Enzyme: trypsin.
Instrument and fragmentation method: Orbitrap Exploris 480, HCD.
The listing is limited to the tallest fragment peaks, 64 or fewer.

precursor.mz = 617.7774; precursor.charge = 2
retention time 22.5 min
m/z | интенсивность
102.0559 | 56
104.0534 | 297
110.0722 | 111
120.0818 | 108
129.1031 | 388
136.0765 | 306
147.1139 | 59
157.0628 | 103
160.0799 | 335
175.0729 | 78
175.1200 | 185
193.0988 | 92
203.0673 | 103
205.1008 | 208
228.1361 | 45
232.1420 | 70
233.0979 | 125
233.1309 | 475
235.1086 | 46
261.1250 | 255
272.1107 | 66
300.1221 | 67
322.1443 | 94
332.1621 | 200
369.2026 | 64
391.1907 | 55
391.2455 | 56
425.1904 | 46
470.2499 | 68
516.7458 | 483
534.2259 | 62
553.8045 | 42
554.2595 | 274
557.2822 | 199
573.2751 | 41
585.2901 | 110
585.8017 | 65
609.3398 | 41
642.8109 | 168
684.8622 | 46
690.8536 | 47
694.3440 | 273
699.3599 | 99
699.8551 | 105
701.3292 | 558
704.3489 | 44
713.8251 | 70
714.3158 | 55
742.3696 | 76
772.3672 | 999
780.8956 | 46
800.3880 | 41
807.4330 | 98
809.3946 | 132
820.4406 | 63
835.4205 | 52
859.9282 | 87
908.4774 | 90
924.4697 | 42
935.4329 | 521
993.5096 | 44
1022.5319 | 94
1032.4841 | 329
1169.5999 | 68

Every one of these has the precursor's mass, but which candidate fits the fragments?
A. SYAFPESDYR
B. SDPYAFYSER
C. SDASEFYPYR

The answer is B. The number of matched b and y ions is 2 for A, 10 for B and 4 for C.

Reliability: 99%
Fragment ions:
* 102.0559 = imm(E)
* 120.0818 = imm(F)
* 136.0765 = imm(Y)
* 175.0729 = a2
* 175.1200 = y1
* 203.0673 = b2
* 233.1309 = int PY-CO
* 235.1086 = int YA
* 261.1250 = int PY
* 300.1221 = b3
* 332.1621 = int PYA
* 516.7458 = y8^2+
* 534.2259 = b5
* 554.2595 = y4
* 701.3292 = y5
* 772.3672 = y6
* 935.4329 = y7
* 1032.4841 = y8
Further peaks fit a co-eluting peptide: MTGYLDFNTLHSTHGR (3+, m/z 617.30): y2 232.1420, b2 233.0979, y3 369.2026, y4 470.2499, y5 557.2822, y6 694.3440, y8 908.4774